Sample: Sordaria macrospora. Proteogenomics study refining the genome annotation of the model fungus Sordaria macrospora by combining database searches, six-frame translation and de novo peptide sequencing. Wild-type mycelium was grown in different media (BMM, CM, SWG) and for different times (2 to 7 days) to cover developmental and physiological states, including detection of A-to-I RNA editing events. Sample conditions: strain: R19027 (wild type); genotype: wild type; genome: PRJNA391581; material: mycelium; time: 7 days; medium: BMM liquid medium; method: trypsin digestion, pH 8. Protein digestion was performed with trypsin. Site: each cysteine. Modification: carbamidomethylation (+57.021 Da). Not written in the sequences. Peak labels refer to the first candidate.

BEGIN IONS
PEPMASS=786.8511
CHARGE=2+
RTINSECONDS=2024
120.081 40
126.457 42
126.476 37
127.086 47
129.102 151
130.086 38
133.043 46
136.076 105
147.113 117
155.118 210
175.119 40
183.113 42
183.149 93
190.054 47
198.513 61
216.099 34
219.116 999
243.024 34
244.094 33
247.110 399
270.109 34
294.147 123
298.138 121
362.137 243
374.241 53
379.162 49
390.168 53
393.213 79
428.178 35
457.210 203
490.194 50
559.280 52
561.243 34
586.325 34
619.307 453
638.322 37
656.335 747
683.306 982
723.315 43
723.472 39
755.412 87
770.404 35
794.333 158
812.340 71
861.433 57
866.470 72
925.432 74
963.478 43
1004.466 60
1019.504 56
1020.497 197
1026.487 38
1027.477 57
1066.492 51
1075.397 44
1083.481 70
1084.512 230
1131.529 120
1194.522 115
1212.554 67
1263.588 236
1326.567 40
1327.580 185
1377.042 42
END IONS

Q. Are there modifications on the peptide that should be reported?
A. Yes, record oxidation on M1 and oxidation on M12.

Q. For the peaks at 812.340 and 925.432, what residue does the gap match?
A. It works out to 113.092, which fits leucine or isoleucine (L/I) (residue mass 113.084).

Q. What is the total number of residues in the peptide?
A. 13 amino acid residues.

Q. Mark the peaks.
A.
147.113,y1
294.147,y2
457.210,y3
683.306,y5
812.340,y6
925.432,y7
1026.487,y8
247.110,b2
362.137,b3
490.194,b4
129.102,y1-18
130.086,y1-17
393.213,y3-64
619.307,y5-64
794.333,y6-18
861.433,y7-64
1019.504,y9-64
1194.522,y10-17
183.113,b2-64
298.138,b3-64
219.116,a2
216.099,int DQ-28
244.094,int DQ
136.076,Imm-Y

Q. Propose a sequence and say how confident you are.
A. M[Oxidation]VDQGTLEPEYM[Oxidation]K (confidence 99%)

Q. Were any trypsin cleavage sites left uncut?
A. No.

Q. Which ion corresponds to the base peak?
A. At m/z 219.116: a2, corresponding to the first 2 residues (MV), charge 1+, minus CO.